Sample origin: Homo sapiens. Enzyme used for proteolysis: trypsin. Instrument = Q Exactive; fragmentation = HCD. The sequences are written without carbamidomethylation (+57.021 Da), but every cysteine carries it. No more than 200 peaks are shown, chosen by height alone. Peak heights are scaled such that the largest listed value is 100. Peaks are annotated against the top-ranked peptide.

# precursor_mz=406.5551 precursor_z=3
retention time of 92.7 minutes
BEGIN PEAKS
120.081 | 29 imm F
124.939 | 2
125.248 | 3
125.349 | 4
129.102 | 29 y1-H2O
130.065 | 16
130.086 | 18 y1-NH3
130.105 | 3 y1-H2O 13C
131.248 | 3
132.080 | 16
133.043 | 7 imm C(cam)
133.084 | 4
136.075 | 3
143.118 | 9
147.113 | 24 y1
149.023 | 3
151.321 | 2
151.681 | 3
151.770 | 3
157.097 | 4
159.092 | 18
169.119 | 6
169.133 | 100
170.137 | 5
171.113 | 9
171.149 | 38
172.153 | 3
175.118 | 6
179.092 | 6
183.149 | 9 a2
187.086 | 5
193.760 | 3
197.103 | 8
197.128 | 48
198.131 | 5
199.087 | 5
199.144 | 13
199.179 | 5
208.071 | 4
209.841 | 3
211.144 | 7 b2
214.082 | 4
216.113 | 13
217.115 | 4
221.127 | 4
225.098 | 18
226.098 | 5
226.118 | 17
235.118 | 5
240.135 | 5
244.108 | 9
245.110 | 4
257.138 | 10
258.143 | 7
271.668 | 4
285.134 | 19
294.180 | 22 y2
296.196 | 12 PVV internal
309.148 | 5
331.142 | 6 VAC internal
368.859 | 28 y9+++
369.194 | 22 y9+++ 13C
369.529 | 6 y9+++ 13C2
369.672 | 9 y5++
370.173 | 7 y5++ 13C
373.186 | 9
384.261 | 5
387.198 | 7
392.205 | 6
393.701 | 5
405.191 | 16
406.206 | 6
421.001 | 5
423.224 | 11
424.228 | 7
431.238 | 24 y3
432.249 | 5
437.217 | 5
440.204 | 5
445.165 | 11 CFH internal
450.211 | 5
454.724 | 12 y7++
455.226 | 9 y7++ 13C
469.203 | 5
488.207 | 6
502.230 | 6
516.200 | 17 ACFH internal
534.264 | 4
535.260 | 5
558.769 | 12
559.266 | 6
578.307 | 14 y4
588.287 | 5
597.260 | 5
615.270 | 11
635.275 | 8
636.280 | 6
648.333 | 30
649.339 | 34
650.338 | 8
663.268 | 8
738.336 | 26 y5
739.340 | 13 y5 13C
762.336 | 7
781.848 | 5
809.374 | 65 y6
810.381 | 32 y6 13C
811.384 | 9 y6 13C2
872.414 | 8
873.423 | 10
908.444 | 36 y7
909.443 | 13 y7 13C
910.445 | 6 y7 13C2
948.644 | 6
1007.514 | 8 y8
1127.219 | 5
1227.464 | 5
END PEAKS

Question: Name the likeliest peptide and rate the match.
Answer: LPVVACFHFK
Est. probability: 0.99